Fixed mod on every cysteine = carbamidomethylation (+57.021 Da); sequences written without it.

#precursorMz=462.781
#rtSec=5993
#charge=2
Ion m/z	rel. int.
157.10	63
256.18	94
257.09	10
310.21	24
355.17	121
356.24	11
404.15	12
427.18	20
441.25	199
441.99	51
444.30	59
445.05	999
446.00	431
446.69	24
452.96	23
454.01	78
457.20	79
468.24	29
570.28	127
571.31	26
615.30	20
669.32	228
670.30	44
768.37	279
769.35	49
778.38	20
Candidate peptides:
  (+43.01)-IVVLFYK, 0.90
PTMs: carbamylation on the N-terminus; Formula: C47H73N9O10; Intensity explained: 39%; Bond coverage: 6 of 6; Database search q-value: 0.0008; Stretches of unproven order: none
Identified fragments: y6 = 768.37, y5 = 669.32, y4 = 570.28, b3 = 355.17, b2 = 256.18, y3 = 457.20, b1 = 157.10, y6 iso1 = 769.35, y5 iso1 = 670.30, b4 = 468.24, y4 iso1 = 571.31, y2 = 310.21, b6 = 778.38, b5 = 615.30, b3 iso1 = 356.24

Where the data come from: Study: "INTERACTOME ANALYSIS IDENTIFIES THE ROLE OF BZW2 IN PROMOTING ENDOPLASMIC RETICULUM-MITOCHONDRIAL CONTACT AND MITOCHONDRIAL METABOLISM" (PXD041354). This one is from Homo sapiens. Proteins were proteolysed with trypsin. The spectra come from Orbitrap Fusion, and fragmentation was by CID. Expect fragment mass errors of up to 0.5 m/z.